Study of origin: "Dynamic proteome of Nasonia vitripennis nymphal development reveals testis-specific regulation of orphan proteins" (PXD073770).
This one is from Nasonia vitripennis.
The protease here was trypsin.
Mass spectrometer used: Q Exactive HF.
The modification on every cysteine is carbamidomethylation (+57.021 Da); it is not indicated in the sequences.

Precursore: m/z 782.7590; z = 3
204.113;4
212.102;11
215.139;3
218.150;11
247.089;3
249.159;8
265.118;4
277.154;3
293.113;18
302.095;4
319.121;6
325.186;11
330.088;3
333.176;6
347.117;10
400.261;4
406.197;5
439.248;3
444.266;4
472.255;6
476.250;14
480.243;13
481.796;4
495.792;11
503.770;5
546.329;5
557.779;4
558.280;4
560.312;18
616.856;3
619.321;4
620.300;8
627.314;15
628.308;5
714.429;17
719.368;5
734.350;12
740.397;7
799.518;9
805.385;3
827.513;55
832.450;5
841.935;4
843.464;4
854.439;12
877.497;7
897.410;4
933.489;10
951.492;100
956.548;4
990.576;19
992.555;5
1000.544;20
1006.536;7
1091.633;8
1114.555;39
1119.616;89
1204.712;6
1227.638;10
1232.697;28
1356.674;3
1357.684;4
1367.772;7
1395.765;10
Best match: YIRLPAIYEIYPNLFFDAK (prob. 99%)
Intensity explained: 81%; Cleavages seen: 13 of 18; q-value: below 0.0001; Protein's organism: Nasonia vitripennis
Identified fragments:
218.150  y2+
333.176  y3+
480.243  y4+
627.314  y5+
740.397  y6+
854.439  y7+
951.492  y8+
476.250  y8++
1114.555  y9+
557.779  y9++
1227.638  y10+
1356.674  y11+
277.154  b2+
714.429  b6+
827.513  b7+
990.576  b8+
495.792  b8++
1119.616  b9+
560.312  b9++
1232.697  b10+
616.856  b10++
1395.765  b11+
933.489  y8-H2O+
249.159  a2+
799.518  a7+
1204.712  a10+
1367.772  a11+
212.102  int PN
265.118  int YE-CO
293.113  int YE
325.186  int PNL
406.197  int IYE
472.255  int PNLF
619.321  int PNLFF
734.350  int PNLFFD
558.280  y9++ 13C
1357.684  y11+ 13C